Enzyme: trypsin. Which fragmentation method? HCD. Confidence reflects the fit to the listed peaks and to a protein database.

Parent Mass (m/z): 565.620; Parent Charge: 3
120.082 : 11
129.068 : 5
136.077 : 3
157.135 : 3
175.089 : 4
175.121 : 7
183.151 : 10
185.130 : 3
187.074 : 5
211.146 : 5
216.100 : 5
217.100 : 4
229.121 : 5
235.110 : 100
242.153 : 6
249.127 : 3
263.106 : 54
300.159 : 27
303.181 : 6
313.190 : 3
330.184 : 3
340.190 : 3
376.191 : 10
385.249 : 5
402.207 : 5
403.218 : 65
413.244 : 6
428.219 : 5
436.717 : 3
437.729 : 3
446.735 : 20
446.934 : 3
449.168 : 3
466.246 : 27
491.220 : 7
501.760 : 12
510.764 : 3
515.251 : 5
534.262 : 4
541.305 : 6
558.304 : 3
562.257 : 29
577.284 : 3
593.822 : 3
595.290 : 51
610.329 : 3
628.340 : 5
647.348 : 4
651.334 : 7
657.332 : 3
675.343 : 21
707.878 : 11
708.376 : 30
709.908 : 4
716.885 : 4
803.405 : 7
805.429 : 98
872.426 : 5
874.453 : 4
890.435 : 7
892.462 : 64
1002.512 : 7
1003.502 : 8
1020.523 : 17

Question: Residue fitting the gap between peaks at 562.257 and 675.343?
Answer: For a gap of 113.086, the match is leucine or isoleucine (L/I), with residue mass 113.084.

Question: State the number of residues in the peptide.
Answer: Residues: 14.

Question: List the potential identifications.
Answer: DFLN[Deamidated]ALQSPIEYQR
Certainty: 0.99

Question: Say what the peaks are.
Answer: 175.121 y1, 303.181 y2, 466.246 y3, 595.290 y4, 708.376 y5, 805.429 y6, 403.218 y6^2+, 892.462 y7, 446.735 y7^2+, 1020.523 y8, 510.764 y8^2+, 716.885 y12^2+, 263.106 b2, 376.191 b3, 491.220 b4, 562.257 b5, 675.343 b6, 803.405 b7, 890.435 b8, 577.284 y4-H2O, 874.453 y7-H2O, 437.729 y7-H2O^2+, 1002.512 y8-H2O, 1003.502 y8-NH3, 501.760 y8-H2O^2+, 558.304 y9-H2O^2+, 593.822 y10-H2O^2+, 651.334 y11-H2O^2+, 707.878 y12-H2O^2+, 657.332 b6-H2O, 872.426 b8-H2O, 235.110 a2, 534.262 a5, 647.348 a6, 157.135 AL-CO internal, 183.151 PI-CO internal, 185.130 AL internal, 187.074 N[Deamidated]A internal, 211.146 PI internal, 216.100 QS internal, 229.121 LN[Deamidated] internal, 242.153 LQ internal, 300.159 LN[Deamidated]A internal, 313.190 ALQ internal, 340.190 PIE internal, 413.244 LN[Deamidated]AL internal, 428.219 N[Deamidated]ALQ internal, 120.082 imm(F), 136.077 imm(Y)

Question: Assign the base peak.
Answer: m/z 235.110 is a2: the first 2 residues (DF), charge 1+, minus CO.

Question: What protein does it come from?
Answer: Rho guanine nucleotide exchange factor 25 (ARHGEF25, Q86VW2), residues 470 to 483 (shared; other genes: 1).

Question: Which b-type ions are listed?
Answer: b2, b3, b4, b5, b6, b7 and b8.

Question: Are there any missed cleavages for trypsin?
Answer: No missed sites.